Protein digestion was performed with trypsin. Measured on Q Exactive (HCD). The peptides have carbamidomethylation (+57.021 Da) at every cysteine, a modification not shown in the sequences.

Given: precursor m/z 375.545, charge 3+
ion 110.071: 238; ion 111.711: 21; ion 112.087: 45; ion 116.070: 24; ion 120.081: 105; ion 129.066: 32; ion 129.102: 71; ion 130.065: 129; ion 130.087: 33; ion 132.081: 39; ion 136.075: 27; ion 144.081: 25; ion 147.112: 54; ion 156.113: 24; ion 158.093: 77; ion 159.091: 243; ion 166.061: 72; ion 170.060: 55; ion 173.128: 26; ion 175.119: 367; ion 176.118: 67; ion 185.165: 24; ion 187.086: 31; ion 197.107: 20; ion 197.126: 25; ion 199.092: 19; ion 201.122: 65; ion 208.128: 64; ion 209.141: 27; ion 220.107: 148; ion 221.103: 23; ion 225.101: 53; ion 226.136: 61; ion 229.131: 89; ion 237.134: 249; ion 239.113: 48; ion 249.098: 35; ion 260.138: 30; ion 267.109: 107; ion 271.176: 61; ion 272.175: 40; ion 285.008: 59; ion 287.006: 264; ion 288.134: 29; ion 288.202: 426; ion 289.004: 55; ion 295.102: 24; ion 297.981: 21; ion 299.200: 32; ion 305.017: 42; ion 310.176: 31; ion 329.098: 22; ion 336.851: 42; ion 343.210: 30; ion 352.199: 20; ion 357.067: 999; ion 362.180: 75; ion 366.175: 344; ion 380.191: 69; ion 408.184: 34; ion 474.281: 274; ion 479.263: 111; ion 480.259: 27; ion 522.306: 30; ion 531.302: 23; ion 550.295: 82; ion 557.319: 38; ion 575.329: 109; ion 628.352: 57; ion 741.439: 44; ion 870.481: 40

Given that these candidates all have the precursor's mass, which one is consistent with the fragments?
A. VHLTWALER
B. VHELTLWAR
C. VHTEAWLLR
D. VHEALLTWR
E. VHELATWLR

VHELATWLR, candidate E.

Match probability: 99%
Assigned peaks: imm(H) at 110.071, imm(R-NH3) at 112.087, y1-NH3 at 158.093, imm(W) at 159.091, y1 at 175.119, a2 at 209.141, y3-NH3 2+ at 229.131, b2 at 237.134, internal HE-CO at 239.113, internal HE-H2O at 249.098, internal TW-CO at 260.138, internal HE at 267.109, y2-NH3 at 271.176, internal TW at 288.134, y2 at 288.202, internal HEL-H2O at 362.180, b3 at 366.175, internal HEL at 380.191, y3 at 474.281, b4 at 479.263, a5 at 522.306, b5 at 550.295, y4-H2O at 557.319, y4 at 575.329, y5-H2O at 628.352, y6-H2O at 741.439, y7-H2O at 870.481